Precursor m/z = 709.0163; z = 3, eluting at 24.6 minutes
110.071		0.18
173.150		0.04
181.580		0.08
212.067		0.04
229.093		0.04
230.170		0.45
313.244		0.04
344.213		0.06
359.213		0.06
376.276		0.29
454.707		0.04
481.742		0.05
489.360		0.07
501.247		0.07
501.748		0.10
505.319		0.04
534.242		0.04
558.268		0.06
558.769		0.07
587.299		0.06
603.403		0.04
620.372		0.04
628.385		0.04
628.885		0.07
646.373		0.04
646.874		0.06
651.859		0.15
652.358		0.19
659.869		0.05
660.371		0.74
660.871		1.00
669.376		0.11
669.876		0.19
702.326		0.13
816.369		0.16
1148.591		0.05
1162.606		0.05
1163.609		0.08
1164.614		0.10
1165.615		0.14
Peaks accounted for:
- y1, 376.276
- y2, 505.319
- cleaved tag, 230.170
Proposed peptide: [TMT6plex]-REM[Oxidation]SSNDNVNNNEK[TMT6plex]
Assignment confidence: low, 60%
Lower-ranked matches: none close
Measured neutral mass: 2124.027 Da

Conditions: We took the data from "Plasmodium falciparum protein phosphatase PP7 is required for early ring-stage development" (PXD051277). The sample under study is from Plasmodium falciparum 3D7. Sample conditions: strain: 3D7 DiCre PP7-HA:loxP; material: schizonts (saponin-lysed parasite pellet); medium: RPMI 1640 with Albumax II in human erythrocytes; extract: SMOAC phosphopeptide enrichment, basic reversed-phase fractionation; tmt channels: vehicle (DMSO) vs rapamycin-induced PP7 disruption, 5 each; fraction: fraction 4. The digesting enzyme was trypsin. Instrument and fragmentation method: Orbitrap Eclipse, HCD.